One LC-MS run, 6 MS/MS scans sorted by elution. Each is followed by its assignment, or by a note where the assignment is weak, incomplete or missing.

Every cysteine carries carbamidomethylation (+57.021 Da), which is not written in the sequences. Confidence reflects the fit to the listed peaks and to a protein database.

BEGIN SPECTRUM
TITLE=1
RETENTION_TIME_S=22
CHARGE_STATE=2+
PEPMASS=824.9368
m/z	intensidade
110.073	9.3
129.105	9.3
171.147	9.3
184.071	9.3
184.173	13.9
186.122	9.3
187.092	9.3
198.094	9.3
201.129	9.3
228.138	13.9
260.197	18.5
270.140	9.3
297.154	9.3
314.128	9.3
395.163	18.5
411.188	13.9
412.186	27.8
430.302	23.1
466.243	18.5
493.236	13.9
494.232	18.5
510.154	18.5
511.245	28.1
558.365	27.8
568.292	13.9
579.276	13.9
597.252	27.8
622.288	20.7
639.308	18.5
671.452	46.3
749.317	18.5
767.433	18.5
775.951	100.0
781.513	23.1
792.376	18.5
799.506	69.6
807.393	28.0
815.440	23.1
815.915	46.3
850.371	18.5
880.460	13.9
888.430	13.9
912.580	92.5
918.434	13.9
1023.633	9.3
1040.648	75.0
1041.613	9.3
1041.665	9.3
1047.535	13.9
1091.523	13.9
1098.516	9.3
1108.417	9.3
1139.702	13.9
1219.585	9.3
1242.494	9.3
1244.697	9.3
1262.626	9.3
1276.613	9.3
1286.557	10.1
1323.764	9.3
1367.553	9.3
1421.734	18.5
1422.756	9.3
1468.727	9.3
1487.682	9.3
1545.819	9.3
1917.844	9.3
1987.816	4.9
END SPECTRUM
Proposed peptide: LNS(+79.97)DVQLQLQGLLK
Confidence: 0.99
Modifications: phosphorylation on S3 | Residues whose order the peaks leave open: L1-N2, S3-D4, L13-K14
Fragment matches:
228.138 b2
260.197 y2
297.154 b3-H3PO4
412.186 b4-H3PO4
430.302 y4
510.154 b4
511.245 b5-H3PO4
558.365 y5
639.308 b6-H3PO4
671.452 y6
775.951 p-H3PO4 2+
799.506 y7
850.371 b7
880.460 b8-H3PO4
912.580 y8
1023.633 y9-NH3
1040.648 y9
1091.523 b9
1139.702 y10
1219.585 b10
1276.613 b11
1323.764 y12-H3PO4
1421.734 y12

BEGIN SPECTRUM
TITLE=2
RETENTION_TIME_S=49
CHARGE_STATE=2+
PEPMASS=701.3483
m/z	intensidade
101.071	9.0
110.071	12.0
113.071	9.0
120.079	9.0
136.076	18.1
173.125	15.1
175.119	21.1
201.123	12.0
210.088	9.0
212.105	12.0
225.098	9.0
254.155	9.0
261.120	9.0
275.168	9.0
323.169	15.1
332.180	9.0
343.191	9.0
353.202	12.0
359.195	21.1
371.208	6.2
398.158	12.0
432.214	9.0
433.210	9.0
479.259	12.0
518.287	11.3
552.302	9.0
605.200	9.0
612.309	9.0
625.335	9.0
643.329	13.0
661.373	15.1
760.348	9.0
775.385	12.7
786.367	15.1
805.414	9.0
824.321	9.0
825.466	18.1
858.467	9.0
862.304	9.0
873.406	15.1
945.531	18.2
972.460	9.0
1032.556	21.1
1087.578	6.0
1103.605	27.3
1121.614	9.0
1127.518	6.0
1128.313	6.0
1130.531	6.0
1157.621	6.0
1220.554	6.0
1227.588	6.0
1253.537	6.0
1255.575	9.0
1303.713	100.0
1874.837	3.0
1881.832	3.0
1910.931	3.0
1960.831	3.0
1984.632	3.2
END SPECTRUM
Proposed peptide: SLASAVGRT(+79.97)FGGAK
Confidence: 0.98
Modifications: phosphorylation on T9 | Residues whose order the peaks leave open: S1-L2, V6-T9, F10-G11, G12-A13
Fragment matches:
120.079 F immonium
173.125 a2
201.123 b2
275.168 y3
359.195 b4
479.259 y5
552.302 y12-H3PO4 2+
945.531 y10-H3PO4
972.460 y9
1032.556 y11-H3PO4
1127.518 b11
1130.531 y11
1227.588 a13
1255.575 b13

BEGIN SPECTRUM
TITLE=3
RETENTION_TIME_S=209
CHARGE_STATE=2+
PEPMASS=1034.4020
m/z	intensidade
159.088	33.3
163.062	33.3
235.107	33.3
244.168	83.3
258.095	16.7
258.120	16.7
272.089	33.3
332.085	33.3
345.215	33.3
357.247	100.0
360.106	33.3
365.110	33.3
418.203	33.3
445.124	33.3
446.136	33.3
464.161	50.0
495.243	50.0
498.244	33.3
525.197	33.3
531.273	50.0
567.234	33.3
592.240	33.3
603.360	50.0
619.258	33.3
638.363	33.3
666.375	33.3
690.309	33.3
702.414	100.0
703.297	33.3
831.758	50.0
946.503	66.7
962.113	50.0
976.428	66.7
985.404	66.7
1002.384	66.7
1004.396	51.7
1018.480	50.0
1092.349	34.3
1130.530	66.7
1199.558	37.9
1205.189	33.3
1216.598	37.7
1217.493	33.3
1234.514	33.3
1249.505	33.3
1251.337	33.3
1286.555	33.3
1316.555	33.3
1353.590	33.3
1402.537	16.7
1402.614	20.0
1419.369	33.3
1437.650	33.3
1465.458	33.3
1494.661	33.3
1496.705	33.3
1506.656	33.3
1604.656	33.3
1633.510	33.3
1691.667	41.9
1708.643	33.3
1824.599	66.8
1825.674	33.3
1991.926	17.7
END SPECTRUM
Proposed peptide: SDSSSS(+79.97)DSSSDEDVM(+15.99)VLPK
Confidence: 0.25
Next best: SDSSSSDSSS(+79.97)DEDVM(+15.99)VLPK, 0.20; SDSSSSDS(+79.97)SSDEDVM(+15.99)VLPK, 0.20; SDSSSSDSS(+79.97)SDEDVM(+15.99)VLPK, 0.15; anything else, 0.20
The fragments leave the site open.
Fragment matches under the best match:
244.168 y2
272.089 b3-H2O
357.247 y3
360.106 internal DED
464.161 b5
531.273 y9 2+
603.360 y5
702.414 y6
946.503 y8
985.404 p-H3PO4 2+
1130.530 y10-H2O
1251.337 b12
1437.650 y13
1465.458 b14
1506.656 y14-H3PO4
1604.656 y14
1691.667 y15

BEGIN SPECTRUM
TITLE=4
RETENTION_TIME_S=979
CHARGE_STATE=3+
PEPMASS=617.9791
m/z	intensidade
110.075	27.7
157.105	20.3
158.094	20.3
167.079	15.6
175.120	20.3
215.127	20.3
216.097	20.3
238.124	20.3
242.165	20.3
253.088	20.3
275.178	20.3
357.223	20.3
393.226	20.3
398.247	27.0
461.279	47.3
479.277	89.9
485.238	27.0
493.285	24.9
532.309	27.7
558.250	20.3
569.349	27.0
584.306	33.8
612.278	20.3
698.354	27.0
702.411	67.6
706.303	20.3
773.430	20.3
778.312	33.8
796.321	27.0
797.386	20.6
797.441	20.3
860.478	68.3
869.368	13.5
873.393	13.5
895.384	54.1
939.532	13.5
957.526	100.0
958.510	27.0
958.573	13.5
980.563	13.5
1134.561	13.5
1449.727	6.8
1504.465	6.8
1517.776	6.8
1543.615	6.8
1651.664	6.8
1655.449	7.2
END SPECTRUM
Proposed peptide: NVKS(+79.97)EASVPSAGLASNLK
Confidence: 0.85
Next best: anything else, 0.15
Modifications: phosphorylation on S4 | Residues whose order the peaks leave open: N1-S7, S10-A11, G12-L13, S15-K18
Fragment matches:
216.097 internal SAG
461.279 y4
479.277 y10 2+
532.309 y5
698.354 b7-H3PO4
702.411 y7
778.312 b7-H2O
796.321 b7
860.478 y9
895.384 b8
939.532 y10-H2O
957.526 y10

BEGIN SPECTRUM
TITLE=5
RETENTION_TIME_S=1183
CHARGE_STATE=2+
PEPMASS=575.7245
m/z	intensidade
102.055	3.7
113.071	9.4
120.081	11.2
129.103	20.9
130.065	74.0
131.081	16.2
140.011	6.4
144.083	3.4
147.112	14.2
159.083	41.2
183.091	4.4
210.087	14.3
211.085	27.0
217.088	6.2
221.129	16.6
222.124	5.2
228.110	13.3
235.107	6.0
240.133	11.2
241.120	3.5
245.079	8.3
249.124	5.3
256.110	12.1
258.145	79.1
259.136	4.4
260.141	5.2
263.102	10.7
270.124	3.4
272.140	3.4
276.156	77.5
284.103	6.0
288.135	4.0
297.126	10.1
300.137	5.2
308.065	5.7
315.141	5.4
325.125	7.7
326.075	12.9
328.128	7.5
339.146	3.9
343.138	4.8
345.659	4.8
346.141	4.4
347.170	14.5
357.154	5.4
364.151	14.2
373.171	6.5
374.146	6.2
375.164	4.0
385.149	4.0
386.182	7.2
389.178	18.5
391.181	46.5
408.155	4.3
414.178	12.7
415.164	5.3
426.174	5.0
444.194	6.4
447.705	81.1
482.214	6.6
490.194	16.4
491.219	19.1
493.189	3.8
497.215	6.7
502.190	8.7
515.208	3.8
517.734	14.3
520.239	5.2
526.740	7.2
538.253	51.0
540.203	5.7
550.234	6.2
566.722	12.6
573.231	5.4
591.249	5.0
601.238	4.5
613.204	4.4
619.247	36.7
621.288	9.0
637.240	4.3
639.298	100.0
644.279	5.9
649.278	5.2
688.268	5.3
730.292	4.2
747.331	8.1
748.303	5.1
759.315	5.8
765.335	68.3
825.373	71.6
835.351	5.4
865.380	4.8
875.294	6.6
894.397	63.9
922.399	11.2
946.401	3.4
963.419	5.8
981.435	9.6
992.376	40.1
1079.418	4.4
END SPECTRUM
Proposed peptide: ASS(+79.97)WTFDEK
Confidence: 0.98
Modifications: phosphorylation on S3 | Residues whose order the peaks leave open: none
Fragment matches:
102.055 E immonium
120.081 F immonium
129.103 y1-H2O
131.081 a2
147.112 y1
221.129 internal TF-CO
235.107 internal FD-CO
245.079 internal DE
249.124 internal TF
258.145 y2-H2O
260.141 internal WT-CO
263.102 internal FD
270.124 internal WT-H2O
276.156 y2
288.135 internal WT
308.065 b3-H2O
326.075 b3
346.141 internal TFD-H2O
364.151 internal TFD
373.171 y3-H2O
391.181 y3
414.178 b4-H3PO4
447.705 y7-H3PO4 2+
491.219 y8-H3PO4 2+
520.239 y4-H2O
526.740 p-H3PO4 2+
538.253 y4
540.203 y8 2+
550.234 internal WTFD
566.722 p-H2O 2+
613.204 b5
621.288 y5-H2O
639.298 y5
825.373 y6
875.294 b7
894.397 y7-H3PO4
981.435 y8-H3PO4
992.376 y7
1079.418 y8

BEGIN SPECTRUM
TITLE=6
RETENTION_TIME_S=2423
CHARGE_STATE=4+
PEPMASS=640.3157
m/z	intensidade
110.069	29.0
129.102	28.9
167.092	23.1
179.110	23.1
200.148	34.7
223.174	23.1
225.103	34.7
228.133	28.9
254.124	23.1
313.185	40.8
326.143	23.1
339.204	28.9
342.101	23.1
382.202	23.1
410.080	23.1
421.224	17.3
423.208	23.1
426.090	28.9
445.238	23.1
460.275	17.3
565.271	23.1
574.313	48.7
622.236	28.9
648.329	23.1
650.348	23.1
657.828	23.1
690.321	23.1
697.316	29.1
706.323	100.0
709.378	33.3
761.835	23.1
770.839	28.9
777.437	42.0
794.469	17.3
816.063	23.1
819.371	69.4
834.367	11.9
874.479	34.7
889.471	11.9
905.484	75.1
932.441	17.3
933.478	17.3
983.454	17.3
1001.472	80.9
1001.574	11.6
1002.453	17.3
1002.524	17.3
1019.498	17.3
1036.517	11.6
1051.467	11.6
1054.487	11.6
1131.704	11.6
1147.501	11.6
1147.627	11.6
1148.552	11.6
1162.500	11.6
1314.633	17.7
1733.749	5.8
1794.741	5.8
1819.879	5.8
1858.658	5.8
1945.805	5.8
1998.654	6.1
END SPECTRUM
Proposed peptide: ITSHPLQQLEPS(+79.97)KSIEDDAEIK
Confidence: 0.60
Next best: ITSHPLQQLEPSKS(+79.97)IEDDAEIK, 0.40
The fragments leave the site open.
Fragment matches under the best match:
110.069 H immonium
129.102 y1-H2O
326.143 internal TSH
339.204 internal PLQ
421.224 b4-H2O
460.275 y4
574.313 b10 2+
690.321 y6
697.316 b12-H2O 2+
706.323 b12 2+
761.835 y13-H2O 2+
770.839 y13 2+
777.437 b7
819.371 y7
905.484 b8
932.441 y8
983.454 b17-H2O 2+
1001.472 y9-H2O
1002.453 y9-NH3
1019.498 y9
1036.517 b19-H3PO4 2+
1147.627 b10

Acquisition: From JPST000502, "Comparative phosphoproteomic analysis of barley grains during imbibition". Recorded for this sample: organism: Hordeum vulgare; strain: Golden Promise; material: embryo; extract: phosphopeptide enrichment (HAMMOC, titania). Cleaved with trypsin. Source instrument: TripleTOF 5600.